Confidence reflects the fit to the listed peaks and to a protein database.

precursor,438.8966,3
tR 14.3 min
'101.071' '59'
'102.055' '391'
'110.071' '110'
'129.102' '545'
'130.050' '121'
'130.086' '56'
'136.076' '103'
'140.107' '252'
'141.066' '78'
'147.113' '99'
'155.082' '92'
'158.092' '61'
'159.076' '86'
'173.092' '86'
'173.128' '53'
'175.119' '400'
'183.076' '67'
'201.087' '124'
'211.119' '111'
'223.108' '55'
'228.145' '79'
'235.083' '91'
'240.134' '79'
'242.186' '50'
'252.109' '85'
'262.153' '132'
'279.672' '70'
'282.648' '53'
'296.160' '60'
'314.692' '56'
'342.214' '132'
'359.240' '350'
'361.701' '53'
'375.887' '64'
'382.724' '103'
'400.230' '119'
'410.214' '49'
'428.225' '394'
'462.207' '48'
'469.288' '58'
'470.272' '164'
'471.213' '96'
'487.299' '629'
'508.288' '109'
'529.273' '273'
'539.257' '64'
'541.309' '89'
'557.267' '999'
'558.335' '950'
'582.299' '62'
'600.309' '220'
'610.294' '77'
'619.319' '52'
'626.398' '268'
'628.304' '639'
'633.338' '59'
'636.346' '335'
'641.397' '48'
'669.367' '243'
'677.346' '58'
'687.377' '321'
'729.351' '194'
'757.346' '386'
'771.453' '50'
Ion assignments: 175.119 is y1 | 359.240 is y2 | 487.299 is y3 | 558.335 is y4 | 279.672 is y4++ | 687.377 is y5 | 228.145 is b2 | 428.225 is b4 | 557.267 is b5 | 628.304 is b6 | 757.346 is b7 | 158.092 is y1-NH3 | 342.214 is y2-NH3 | 469.288 is y3-H2O | 470.272 is y3-NH3 | 541.309 is y4-NH3 | 669.367 is y5-H2O | 211.119 is b2-NH3 | 410.214 is b4-H2O | 539.257 is b5-H2O | 610.294 is b6-H2O | 400.230 is a4 | 529.273 is a5 | 600.309 is a6 | 729.351 is a7 | 173.092 is AE-CO internal | 183.076 is AE-H2O internal | 201.087 is AE internal | 101.071 is Q immonium | 102.055 is E immonium
Interpretation: ARAEEAEAQK[Propionyl]R
Reliability: 0.90
Modifications: propionylation on K10; Mass error: -0.6 ppm; Explained intensity: 68%; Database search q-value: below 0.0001; Protein match: Plectin (PLEC, Q15149); Species: Homo sapiens

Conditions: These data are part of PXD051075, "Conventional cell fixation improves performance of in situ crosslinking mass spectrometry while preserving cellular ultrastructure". Species in the dataset: Escherichia coli and Homo sapiens. Experimental condition: strain: A549; material: cells; treatment: 4% formaldehyde fixation; dose: 1 mM labeling reagent; time: 30 min labeling; medium: Ham's F-12K with 10% FBS. Digestion protease: trypsin. Instrument: Orbitrap Eclipse; fragmentation: HCD.